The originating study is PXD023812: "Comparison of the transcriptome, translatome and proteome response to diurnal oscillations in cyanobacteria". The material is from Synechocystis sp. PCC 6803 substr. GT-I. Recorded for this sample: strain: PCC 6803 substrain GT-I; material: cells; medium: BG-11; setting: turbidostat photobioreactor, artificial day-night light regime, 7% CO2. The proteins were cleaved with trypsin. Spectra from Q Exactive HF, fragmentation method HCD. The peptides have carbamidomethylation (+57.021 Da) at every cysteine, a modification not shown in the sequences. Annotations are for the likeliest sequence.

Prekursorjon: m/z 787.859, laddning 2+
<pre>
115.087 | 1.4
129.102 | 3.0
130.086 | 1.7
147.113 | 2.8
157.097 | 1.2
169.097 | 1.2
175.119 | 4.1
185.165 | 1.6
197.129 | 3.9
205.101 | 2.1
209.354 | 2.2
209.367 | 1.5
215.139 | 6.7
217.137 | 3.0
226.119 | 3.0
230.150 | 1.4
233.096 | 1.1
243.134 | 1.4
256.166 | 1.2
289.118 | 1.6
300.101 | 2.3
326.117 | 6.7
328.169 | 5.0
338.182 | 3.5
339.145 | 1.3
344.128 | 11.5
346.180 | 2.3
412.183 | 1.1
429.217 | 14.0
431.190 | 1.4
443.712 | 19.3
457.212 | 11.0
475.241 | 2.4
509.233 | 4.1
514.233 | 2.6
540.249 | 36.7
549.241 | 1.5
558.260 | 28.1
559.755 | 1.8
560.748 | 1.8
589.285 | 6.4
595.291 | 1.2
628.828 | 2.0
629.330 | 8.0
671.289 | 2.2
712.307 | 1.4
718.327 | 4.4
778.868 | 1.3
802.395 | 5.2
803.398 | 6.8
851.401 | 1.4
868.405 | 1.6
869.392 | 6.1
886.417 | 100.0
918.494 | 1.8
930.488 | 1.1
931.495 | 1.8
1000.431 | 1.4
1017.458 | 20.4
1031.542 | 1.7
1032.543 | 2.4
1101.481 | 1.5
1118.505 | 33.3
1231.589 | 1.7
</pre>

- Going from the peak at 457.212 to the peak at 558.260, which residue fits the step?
  The gap equals 101.048 and corresponds to threonine (T), which has a residue mass of 101.048.

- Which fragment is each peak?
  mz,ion
175.119,y1 +R
338.182,y2 +Y
475.241,y3 +H
589.285,y4 +N
718.327,y5 +E
886.417,y7 +PA
443.712,y7^2+
1017.458,y8 +M
509.233,y8^2+
1118.505,y9 +T
559.755,y9^2+
1231.589,y10 +I
344.128,b3 +(-17.03)-QTM
457.212,b4 +I
558.260,b5 +T
868.405,y7-H2O
869.392,y7-NH3
1000.431,y8-NH3
1101.481,y9-NH3
326.117,b3-H2O
540.249,b5-H2O
671.289,b6-H2O
429.217,a4
169.097,int PA
197.129,int IT-H2O
205.101,int TM-CO
215.139,int IT
233.096,int TM
328.169,int TMI-H2O
346.180,int TMI
412.183,int PAEN
549.241,int PAENH
712.307,int PAENHY

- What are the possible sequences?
  (-17.03)-QTMITMPAENHYR, very strong, 99%

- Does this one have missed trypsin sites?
  None were missed.